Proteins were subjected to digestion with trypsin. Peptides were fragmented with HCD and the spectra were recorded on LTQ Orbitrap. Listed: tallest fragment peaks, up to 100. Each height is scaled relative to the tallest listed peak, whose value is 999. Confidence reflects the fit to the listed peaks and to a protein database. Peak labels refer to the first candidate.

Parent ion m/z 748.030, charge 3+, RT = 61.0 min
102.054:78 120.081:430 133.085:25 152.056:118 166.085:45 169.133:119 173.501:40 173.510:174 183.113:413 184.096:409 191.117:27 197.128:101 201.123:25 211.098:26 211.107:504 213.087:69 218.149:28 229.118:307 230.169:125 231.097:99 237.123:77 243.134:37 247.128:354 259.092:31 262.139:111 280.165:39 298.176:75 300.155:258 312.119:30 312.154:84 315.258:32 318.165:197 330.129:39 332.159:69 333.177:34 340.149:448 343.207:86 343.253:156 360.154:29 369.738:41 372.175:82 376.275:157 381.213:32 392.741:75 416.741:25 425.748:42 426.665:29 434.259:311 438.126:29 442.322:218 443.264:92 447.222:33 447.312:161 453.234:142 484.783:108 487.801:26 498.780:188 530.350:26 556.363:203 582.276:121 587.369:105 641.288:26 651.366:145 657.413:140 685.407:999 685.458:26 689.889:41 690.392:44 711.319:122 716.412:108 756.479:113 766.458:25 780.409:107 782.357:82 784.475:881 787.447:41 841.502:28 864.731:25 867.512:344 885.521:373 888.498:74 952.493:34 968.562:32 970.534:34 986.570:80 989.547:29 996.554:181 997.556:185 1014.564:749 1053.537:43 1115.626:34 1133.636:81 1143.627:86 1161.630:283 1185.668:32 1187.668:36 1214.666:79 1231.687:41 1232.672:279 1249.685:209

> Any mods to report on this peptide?
Yes, the peptide has acetylation on the N-terminus, phosphorylation on S1, oxidation on M16 and a TMT 6/10/11-plex tag on K18.

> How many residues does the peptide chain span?
18 residues in total.

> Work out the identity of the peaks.
102.054,immonium E
211.107,b_2-H3PO4
230.169,tag ion
340.149,b_3-H3PO4
376.275,y_1
438.126,b_3
447.312,y_2
453.234,b_4-H3PO4
530.350,y_3-CH4SO
582.276,b_5-H3PO4
587.369,y_4-CH4SO
651.366,y_4
711.319,b_6-H3PO4
716.412,y_5-CH4SO
780.409,y_5
782.357,b_7-H3PO4
787.447,y_6-CH4SO
888.498,y_7-CH4SO
952.493,y_7
989.547,y_8-CH4SO
1053.537,y_8
1185.668,y_10-CH4SO

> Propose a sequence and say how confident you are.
{"[+42.0106]-S[+79.9663]VELEEALPVTTAEGM[+15.9949]AK[+229.1629]": "almost certain"}

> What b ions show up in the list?
b3.

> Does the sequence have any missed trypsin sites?
No site was missed.

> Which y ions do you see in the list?
y1, y2, y4, y5, y7 and y8.

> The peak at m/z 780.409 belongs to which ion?
The ion y_5 accounts for m/z 780.409: the last 5 residues (EGMAK), charge 1+.